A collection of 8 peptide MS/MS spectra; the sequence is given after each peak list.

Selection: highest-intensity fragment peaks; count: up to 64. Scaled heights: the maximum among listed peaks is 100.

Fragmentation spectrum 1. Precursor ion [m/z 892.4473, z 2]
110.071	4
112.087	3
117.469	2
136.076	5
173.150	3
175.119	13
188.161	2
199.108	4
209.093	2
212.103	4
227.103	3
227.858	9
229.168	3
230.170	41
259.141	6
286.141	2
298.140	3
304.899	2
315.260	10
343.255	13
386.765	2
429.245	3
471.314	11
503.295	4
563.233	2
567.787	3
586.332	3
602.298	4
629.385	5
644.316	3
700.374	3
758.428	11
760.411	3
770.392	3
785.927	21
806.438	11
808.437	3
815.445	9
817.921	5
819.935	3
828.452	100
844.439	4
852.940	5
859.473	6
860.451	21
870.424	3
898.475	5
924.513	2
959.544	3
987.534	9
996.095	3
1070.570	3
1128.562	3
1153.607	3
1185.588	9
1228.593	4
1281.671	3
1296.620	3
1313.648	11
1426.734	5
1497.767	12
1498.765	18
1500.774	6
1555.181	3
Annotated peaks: 175.12 is y1; 503.30 is y4; 343.26 is b1; 471.31 is b2; 629.39 is b4; 758.43 is b5; 859.47 is b6; 987.53 is b7; 259.14 is y2-NH3; 586.33 is y5-CH4SO; 1070.57 is b8-CH4SO; 315.26 is a1; 959.54 is a7; 860.45 is parent-CH4SO(2+); 112.09 is imm. R-NH3; 230.17 is tag ion
Proposed sequence: [TMT6plex]-IQGTETQM[Oxidation]M[Oxidation]QVTR
How sure: high, 99%
Modified residues: a TMT 6/10/11-plex tag on the N-terminus, oxidation on M8 and oxidation on M9 | Elemental formula: C69[13C]4H127N20[15N]O26S2 | Error: -0.4 ppm

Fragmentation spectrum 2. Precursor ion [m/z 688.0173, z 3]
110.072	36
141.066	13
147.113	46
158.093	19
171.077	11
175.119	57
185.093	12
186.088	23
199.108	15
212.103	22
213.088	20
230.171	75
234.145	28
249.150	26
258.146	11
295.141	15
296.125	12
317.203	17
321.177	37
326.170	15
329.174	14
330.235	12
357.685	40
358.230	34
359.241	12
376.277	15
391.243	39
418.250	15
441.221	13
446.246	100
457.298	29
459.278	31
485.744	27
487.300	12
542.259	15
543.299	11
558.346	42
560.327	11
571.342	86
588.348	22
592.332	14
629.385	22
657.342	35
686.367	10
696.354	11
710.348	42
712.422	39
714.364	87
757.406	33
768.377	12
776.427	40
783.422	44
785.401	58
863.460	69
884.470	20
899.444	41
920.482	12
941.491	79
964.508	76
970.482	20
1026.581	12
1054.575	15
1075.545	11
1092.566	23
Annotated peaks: 175.12 is y1; 359.24 is y3; 487.30 is y4; 588.35 is y5; 776.43 is y7; 863.46 is y8; 964.51 is y9; 1092.57 is y10; 317.20 is b1; 446.25 is b2; 543.30 is b3; 657.34 is b4; 714.36 is b5; 785.40 is b6; 899.44 is b7; 970.48 is b8; 158.09 is y1-NH3; 1075.55 is y10-NH3; 696.35 is b5-H2O; 768.38 is b6-NH3; 418.25 is a2; 686.37 is a5; 757.41 is a6; 230.17 is tag ion
Proposed sequence: [TMT6plex]-SEPNGANAQTSSTTQALR
How sure: high, 99%
Modified residues: a TMT 6/10/11-plex tag on the N-terminus | Elemental formula: C80[13C]4H141N26[15N]O33 | Error: +0.5 ppm

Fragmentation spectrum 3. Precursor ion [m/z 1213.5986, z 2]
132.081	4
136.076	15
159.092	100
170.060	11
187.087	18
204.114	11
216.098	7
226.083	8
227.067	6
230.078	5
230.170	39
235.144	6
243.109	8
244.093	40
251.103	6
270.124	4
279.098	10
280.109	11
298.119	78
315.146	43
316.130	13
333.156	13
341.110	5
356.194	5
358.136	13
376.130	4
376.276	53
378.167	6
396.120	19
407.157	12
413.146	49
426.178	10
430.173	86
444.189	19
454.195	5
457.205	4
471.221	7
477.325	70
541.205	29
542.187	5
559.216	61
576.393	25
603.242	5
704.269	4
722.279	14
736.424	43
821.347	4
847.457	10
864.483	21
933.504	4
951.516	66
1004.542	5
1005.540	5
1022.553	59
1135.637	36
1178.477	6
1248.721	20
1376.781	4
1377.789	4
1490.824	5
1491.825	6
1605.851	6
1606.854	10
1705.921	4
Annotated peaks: 376.28 is y1; 477.33 is y2; 576.39 is y3; 736.42 is y4; 864.48 is y5; 951.52 is y6; 1022.55 is y7; 1135.64 is y8; 1248.72 is y9; 1376.78 is y10; 1490.82 is y11; 1605.85 is y12; 316.13 is b2; 444.19 is b3; 559.22 is b4; 722.28 is b5; 821.35 is b6; 1178.48 is b9; 847.46 is y5-NH3; 933.50 is y6-H2O; 1004.54 is y7-H2O; 298.12 is b2-H2O; 426.18 is b3-H2O; 541.21 is b4-H2O; 542.19 is b4-NH3; 704.27 is b5-H2O; 216.10 is internal-SQ; 230.08 is internal-DN; 243.11 is internal-NQ; 244.09 is internal-QD; 251.10 is internal-DY-CO; 279.10 is internal-DY; 315.15 is internal-WQ; 356.19 is internal-NQL; 358.14 is internal-DNQ; 376.13 is internal-SQC[Carbamidomethyl]; 378.17 is internal-DYV; 407.16 is internal-QDY; 430.17 is internal-WQD; 457.21 is internal-VDNQ; 471.22 is internal-DNQL; 136.08 is imm. Y; 159.09 is imm. W; 230.17 is tag ion; 1005.54 is y7-H2O isotope; 1377.79 is y10 isotope; 1491.83 is y11 isotope; 1606.85 is y12 isotope
Proposed sequence: [Acetyl]-SWQDYVDNQLLASQC[Carbamidomethyl]VTK[TMT6plex]
How sure: high, 99%
Modified residues: acetylation on the N-terminus, carbamidomethylation on C15 and a TMT 6/10/11-plex tag on K18 | Elemental formula: C103[13C]4H165N26[15N]O35S | Error: +1.6 ppm

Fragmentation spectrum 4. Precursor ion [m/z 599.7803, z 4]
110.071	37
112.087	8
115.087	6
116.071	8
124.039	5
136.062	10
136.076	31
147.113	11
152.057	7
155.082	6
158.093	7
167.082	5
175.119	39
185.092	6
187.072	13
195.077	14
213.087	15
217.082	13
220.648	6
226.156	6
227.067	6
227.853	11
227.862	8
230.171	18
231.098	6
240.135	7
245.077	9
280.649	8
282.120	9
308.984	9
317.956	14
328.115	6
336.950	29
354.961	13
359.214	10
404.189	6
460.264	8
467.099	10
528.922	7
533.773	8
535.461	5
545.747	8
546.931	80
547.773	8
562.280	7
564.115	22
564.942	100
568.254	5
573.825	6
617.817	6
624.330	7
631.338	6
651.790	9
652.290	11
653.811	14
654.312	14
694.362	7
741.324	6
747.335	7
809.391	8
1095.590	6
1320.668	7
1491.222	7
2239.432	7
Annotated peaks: 175.12 is y1; 404.19 is y3; 280.65 is y4(2+); 545.75 is y9(2+); 651.79 is y11(2+); 568.25 is y14(3+); 359.21 is b1; 460.26 is b2; 694.36 is b4; 809.39 is b5; 547.77 is b7(2+); 653.81 is b9(2+); 741.32 is b17(3+); 158.09 is y1-NH3; 112.09 is imm. R-NH3; 136.08 is imm. Y; 230.17 is tag ion; 652.29 is y11(2+) isotope; 654.31 is b9(2+) isotope
Proposed sequence: [TMT6plex]-ETYADREPDETANDRNDR
How sure: high, 99%
Modified residues: a TMT 6/10/11-plex tag on the N-terminus | Elemental formula: C93[13C]4H151N30[15N]O40 | Error: +3.4 ppm

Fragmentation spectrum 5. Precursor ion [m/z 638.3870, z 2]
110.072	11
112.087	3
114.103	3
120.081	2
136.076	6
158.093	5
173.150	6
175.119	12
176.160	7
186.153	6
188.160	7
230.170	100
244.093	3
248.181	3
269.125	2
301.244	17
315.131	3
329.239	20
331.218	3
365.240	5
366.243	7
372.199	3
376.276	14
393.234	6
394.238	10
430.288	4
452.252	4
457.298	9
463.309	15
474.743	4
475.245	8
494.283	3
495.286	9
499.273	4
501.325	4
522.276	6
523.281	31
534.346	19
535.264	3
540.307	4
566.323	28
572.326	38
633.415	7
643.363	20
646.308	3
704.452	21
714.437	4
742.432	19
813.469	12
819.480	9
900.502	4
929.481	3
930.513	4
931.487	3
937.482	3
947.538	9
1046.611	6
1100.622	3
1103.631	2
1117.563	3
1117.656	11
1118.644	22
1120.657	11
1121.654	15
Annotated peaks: 376.28 is y1; 463.31 is y2; 534.35 is y3; 633.42 is y4; 704.45 is y5; 819.48 is y6; 947.54 is y7; 329.24 is b1; 457.30 is b2; 572.33 is b3; 643.36 is b4; 742.43 is b5; 813.47 is b6; 900.50 is b7; 930.51 is y7-NH3; 301.24 is a1; 714.44 is a5; 315.13 is internal-QDA; 230.17 is tag ion
Proposed sequence: [TMT6plex]-VQDAVASK[TMT6plex]
How sure: high, 99%
Modified residues: a TMT 6/10/11-plex tag on the N-terminus and a TMT 6/10/11-plex tag on K8 | Elemental formula: C50[13C]8H100N12[15N]2O17 | Error: -0.4 ppm

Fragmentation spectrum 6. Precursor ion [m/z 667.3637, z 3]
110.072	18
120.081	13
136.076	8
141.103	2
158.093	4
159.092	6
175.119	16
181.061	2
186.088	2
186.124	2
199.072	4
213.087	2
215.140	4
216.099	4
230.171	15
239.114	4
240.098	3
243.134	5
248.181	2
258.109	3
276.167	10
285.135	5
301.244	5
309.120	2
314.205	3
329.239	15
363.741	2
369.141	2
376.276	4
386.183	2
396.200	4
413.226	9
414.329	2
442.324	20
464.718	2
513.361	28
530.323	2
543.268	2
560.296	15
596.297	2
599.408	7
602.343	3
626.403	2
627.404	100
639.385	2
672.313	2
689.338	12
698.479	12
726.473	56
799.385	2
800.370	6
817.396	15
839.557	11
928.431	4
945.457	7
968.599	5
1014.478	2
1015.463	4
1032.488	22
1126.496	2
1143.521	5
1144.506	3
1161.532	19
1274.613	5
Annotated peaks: 175.12 is y1; 276.17 is y2; 413.23 is y3; 560.30 is y4; 689.34 is y5; 817.40 is y6; 945.46 is y7; 1032.49 is y8; 1161.53 is y9; 1274.61 is y10; 329.24 is b1; 442.32 is b2; 513.36 is b3; 627.40 is b4; 726.47 is b5; 839.56 is b6; 968.60 is b7; 158.09 is y1-NH3; 396.20 is y3-NH3; 543.27 is y4-NH3; 672.31 is y5-NH3; 799.39 is y6-H2O; 800.37 is y6-NH3; 928.43 is y7-NH3; 464.72 is y7-NH3(2+); 1014.48 is y8-H2O; 1015.46 is y8-NH3; 1143.52 is y9-H2O; 1144.51 is y9-NH3; 301.24 is a1; 414.33 is a2; 599.41 is a4; 698.48 is a5; 186.09 is internal-AN; 215.14 is internal-LE-CO; 216.10 is internal-SQ; 239.11 is internal-HT; 240.10 is internal-QE-H2O; 243.13 is internal-LE; 258.11 is internal-QE; 285.14 is internal-FH; 386.18 is internal-FHT; 110.07 is imm. H; 120.08 is imm. F; 230.17 is tag ion
Proposed sequence: [TMT6plex]-VIANVLESQQEFHTR
How sure: high, 99%
Modified residues: a TMT 6/10/11-plex tag on the N-terminus | Elemental formula: C85[13C]4H143N24[15N]O27 | Error: +0.1 ppm

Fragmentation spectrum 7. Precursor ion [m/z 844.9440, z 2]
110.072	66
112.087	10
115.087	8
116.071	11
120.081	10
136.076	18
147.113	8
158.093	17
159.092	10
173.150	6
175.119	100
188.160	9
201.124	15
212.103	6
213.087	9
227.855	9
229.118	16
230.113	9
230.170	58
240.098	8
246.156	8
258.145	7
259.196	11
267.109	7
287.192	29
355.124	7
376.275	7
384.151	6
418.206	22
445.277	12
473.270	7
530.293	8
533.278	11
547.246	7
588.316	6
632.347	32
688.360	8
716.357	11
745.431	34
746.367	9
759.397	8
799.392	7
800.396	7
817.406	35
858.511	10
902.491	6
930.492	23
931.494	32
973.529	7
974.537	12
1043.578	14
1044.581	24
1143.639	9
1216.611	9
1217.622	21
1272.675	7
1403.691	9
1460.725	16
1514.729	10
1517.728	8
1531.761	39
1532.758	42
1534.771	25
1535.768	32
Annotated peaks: 175.12 is y1; 418.21 is y3; 547.25 is y4; 759.40 is y6; 973.53 is y8; 1216.61 is y11; 287.19 is b1; 473.27 is b2; 530.29 is b3; 716.36 is b5; 817.41 is b6; 930.49 is b7; 1043.58 is b8; 158.09 is y1-NH3; 799.39 is b6-H2O; 259.20 is a1; 445.28 is a2; 688.36 is a5; 902.49 is a7; 112.09 is imm. R-NH3; 159.09 is imm. W; 230.17 is tag ion
Proposed sequence: [TMT6plex]-GWGGETLLVEQDR
How sure: high, 99%
Modified residues: a TMT 6/10/11-plex tag on the N-terminus | Elemental formula: C71[13C]4H118N19[15N]O24 | Error: +0.1 ppm

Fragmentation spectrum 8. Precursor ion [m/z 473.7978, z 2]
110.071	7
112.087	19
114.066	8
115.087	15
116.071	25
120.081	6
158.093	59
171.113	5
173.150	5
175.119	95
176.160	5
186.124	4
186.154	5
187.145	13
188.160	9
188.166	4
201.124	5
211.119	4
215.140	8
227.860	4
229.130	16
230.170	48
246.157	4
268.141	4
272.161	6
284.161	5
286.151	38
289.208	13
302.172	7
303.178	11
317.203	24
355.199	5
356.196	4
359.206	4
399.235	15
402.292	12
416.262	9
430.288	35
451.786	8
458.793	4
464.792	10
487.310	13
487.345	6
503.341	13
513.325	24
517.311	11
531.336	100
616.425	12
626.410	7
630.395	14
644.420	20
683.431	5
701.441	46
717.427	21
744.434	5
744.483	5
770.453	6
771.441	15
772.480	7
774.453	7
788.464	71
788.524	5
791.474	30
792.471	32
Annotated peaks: 175.12 is y1; 246.16 is y2; 303.18 is y3; 416.26 is y4; 517.31 is y5; 630.40 is y6; 317.20 is b1; 430.29 is b2; 531.34 is b3; 644.42 is b4; 701.44 is b5; 772.48 is b6; 158.09 is y1-NH3; 229.13 is y2-NH3; 286.15 is y3-NH3; 399.24 is y4-NH3; 513.33 is b3-H2O; 626.41 is b4-H2O; 683.43 is b5-H2O; 289.21 is a1; 402.29 is a2; 503.34 is a3; 616.43 is a4; 744.48 is a6; 464.79 is parent-H2O(2+); 171.11 is internal-IG; 187.15 is internal-LT-CO; 215.14 is internal-LT; 272.16 is internal-TIG; 112.09 is imm. R-NH3; 230.17 is tag ion
Proposed sequence: [TMT6plex]-SLTIGAR
How sure: high, 99%
Modified residues: a TMT 6/10/11-plex tag on the N-terminus | Elemental formula: C38[13C]4H76N11[15N]O12 | Error: +0.0 ppm

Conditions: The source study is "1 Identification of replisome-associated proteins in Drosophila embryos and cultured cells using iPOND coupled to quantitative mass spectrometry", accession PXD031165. The sample derives from Drosophila melanogaster. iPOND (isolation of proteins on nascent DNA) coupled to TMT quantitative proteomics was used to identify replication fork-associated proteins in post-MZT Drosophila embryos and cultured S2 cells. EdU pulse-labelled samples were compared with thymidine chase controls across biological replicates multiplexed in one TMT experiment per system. Sample conditions: extract: iPOND streptavidin pull-down of EdU-labelled nascent chromatin; multiplexed conditions: EdU pulse and thymidine chase replicates. The proteins were cleaved with trypsin. Fragmentation technique: HCD.